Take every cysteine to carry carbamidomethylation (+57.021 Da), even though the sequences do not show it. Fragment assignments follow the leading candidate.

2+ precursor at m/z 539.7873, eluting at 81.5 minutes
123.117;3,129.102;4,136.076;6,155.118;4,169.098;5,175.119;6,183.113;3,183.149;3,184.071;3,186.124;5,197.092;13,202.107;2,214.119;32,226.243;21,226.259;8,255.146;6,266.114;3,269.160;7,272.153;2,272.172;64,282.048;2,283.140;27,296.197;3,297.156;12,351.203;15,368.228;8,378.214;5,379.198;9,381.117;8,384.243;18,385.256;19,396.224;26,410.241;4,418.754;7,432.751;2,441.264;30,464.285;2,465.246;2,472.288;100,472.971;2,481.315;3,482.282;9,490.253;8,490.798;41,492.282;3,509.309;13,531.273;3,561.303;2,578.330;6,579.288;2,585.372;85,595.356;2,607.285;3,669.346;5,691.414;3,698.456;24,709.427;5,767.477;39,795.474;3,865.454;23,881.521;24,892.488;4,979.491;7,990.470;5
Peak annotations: [(175.119, "y1"), (186.124, "a2"), (197.092, "b2-NH3"), (214.119, "b2"), (255.146, "y2-NH3"), (272.172, "y2"), (282.048, "NS[Phospho] internal"), (283.140, "b3-H3PO4"), (368.228, "y3-NH3"), (381.117, "b3"), (384.243, "y7-H3PO4^2"), (385.256, "y3"), (396.224, "b4-H3PO4"), (441.264, "y8-H3PO4^2"), (472.288, "y4"), (490.253, "y8^2"), (490.798, "parent-H3PO4^2"), (509.309, "b5-H3PO4"), (531.273, "parent-NH3^2"), (579.288, "a5"), (585.372, "y5"), (607.285, "b5"), (698.456, "y6"), (709.427, "b7-H3PO4"), (767.477, "y7-H3PO4"), (865.454, "y7"), (881.521, "y8-H3PO4"), (979.491, "y8")]
Best candidate: VNS[Phospho]LLSIPR
ID confidence: very strong, 99%
Modifications: phosphorylation on S3
Molecular formula: C44H80N13O16P
Error: +1.6 ppm
Bond coverage: 8 of 8
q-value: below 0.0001

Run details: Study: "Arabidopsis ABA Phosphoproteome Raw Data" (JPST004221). The sample is from Arabidopsis thaliana. Sample conditions: strain: Col-0; genotype: wild type; material: root; treatment: abscisic acid (ABA); dose: 50 µM; time: 0 min; extract: phosphopeptide enrichment (HAMMOC). Proteins were digested with trypsin. MS2 spectra: HCD, acquired on Q Exactive.